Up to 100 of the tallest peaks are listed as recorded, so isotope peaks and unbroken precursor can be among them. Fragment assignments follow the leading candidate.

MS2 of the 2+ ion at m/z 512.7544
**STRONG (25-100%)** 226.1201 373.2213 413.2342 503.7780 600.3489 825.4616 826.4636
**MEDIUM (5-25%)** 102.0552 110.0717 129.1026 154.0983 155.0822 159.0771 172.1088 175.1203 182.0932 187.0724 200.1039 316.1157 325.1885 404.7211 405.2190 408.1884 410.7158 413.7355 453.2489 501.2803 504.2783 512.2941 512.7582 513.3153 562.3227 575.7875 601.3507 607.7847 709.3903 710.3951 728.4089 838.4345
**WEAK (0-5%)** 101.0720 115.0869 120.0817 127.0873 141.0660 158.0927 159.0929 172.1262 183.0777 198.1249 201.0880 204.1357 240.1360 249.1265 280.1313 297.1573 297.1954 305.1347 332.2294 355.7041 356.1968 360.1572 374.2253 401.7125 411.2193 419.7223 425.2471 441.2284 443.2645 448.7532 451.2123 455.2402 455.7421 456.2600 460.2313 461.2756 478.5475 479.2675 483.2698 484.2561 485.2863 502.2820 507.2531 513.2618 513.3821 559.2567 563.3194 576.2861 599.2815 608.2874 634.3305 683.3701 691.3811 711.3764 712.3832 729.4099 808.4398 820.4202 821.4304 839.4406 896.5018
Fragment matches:
  204.1357 y2 +GK
  332.2294 y3 +K
  461.2756 y4 +E
  562.3227 y5 +T
  709.3903 y6 +F
  838.4345 y7 +E
  419.7223 y7++
  455.2402 y8++ +A
  187.0724 b2 +DA
  316.1157 b3 +E
  129.1026 y1-H2O
  443.2645 y4-H2O
  691.3811 y6-H2O
  820.4202 y7-H2O
  410.7158 y7-H2O++
  159.0771 a2
  102.0552 Imm-E
  120.0817 Imm-F
  411.2193 y7-H2O++ isotope
  455.7421 y8++ isotope
  710.3951 y6 isotope
  821.4304 y7-H2O isotope
  839.4406 y7 isotope
Assignment: DAEFTEKGK
How sure: almost certain, 99%
Intensity explained: 19%
Cleavages seen: 7 of 8
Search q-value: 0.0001
Protein: Ferritin-related protein (DEACI_0517, A0A8S0Y240)
Protein positions: 80-88
Species: Acididesulfobacillus acetoxydans
Residues whose order the peaks leave open: G8-K9
Further peaks fit a co-eluting peptide: QAPQVQPTR/2 at m/z 512.78, with y1 175.1203, b2 200.1039, b3 297.1573, y3 373.2213, y4 501.2803, y5 600.3489, y6 728.4089, y7 825.4616, y8 896.5018

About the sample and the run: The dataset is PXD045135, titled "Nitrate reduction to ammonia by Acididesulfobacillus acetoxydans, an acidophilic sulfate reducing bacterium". Sample source (organism): Acididesulfobacillus acetoxydans. The sample: strain: DSM 29876; material: cells; medium: anoxic basal medium with glycerol and yeast extract; time: mid-exponential phase; treatment: nitrate as electron acceptor (20 mM nitrate). The sample was digested using trypsin. The spectra come from Orbitrap Exploris 480, and fragmentation was by HCD.